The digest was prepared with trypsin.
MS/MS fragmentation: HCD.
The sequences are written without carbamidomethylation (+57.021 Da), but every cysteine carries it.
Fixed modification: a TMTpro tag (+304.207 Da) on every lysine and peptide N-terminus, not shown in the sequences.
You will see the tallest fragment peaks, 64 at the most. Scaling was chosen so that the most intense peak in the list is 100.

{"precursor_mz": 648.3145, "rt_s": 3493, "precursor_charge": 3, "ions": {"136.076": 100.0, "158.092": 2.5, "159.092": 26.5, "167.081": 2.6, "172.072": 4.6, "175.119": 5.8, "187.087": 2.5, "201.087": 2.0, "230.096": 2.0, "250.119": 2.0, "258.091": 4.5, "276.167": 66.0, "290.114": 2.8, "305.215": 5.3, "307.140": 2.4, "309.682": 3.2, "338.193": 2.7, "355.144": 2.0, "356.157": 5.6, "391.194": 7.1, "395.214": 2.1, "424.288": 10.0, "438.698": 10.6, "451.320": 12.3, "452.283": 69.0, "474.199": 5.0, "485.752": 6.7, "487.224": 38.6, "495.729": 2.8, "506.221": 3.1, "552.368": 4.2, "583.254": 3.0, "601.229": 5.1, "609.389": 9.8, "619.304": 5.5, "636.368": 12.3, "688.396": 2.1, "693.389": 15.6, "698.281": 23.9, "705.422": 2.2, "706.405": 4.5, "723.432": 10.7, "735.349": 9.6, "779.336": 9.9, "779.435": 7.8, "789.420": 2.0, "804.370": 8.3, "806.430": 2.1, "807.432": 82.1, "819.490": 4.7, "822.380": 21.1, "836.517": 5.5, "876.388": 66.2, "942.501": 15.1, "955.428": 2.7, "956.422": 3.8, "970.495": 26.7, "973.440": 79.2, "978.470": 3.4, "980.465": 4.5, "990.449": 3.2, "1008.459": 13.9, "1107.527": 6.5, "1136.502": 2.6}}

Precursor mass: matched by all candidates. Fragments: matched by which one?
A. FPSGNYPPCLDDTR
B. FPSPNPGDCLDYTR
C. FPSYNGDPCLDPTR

Answer: A

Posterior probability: 99%
Assigned peaks: immonium Y at 136.076 | b5 at 807.432 | y8 at 973.440 | b1 at 452.283 | y7 at 876.388 | y2 at 276.167 | y8^2 at 487.224 | b6 at 970.495 | int(PPCLDD) at 698.281 | b4 at 693.389 | a6 at 942.501 | b3 at 636.368 | y7^2 at 438.698 | a1 at 424.288 | y6 at 779.336 | a5 at 779.435 | y3 at 391.194 | y1 at 175.119 | int(PSGN) at 356.157 | y5 at 619.304 | tag ion at 305.215 | int(PCLDD) at 601.229 | int(GN) at 172.072 | int(PC) at 258.091 | y8-NH3 at 956.422 | y4 at 506.221 | int(PPCLD) at 583.254 | y8-H2O at 955.428 | y9 at 1136.502 | y1-NH3 at 158.092 | int(PPC) at 355.144 | int(PC-CO) at 230.096 | b5-H2O at 789.420